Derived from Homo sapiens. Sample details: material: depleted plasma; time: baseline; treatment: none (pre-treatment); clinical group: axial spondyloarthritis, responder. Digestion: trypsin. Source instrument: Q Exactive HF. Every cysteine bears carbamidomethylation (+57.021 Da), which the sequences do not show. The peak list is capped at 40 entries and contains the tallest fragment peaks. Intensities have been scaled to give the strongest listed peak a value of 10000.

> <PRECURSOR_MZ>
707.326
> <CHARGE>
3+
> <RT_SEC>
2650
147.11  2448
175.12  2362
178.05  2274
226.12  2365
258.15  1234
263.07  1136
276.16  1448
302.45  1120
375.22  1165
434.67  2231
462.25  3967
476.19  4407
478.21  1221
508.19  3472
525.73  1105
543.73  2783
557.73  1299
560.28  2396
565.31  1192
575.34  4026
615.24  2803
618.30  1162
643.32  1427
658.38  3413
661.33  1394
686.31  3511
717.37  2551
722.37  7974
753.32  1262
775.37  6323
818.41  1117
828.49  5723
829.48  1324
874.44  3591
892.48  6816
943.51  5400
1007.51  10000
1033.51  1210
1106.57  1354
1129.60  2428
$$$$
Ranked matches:
1. DDKHEQDM(ox)VNGIM(ox)LSVEK - 0.99
Mods: oxidation on M8 and oxidation on M13
Intensity explained: 43%
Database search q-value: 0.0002
Source protein: Apolipoprotein B-100 (APOB, P04114)
Protein's organism: Homo sapiens
Stretches of unproven order: D1-Q6, G11-I12
Interpreted peaks:
- 722.37: y6
- 892.48: y8
- 828.49: y8-CH4SO
- 575.34: y5
- 462.25: y4
- 508.19: b8^2
- 658.38: y6-CH4SO
- 147.11: y1
- 434.67: b7^2
- 276.16: y2
- 557.73: b9^2
- 753.32: b6
- 258.15: y2-H2O
- 478.21: b4-H2O
- 375.22: y3
- 618.30: y11-NH3^2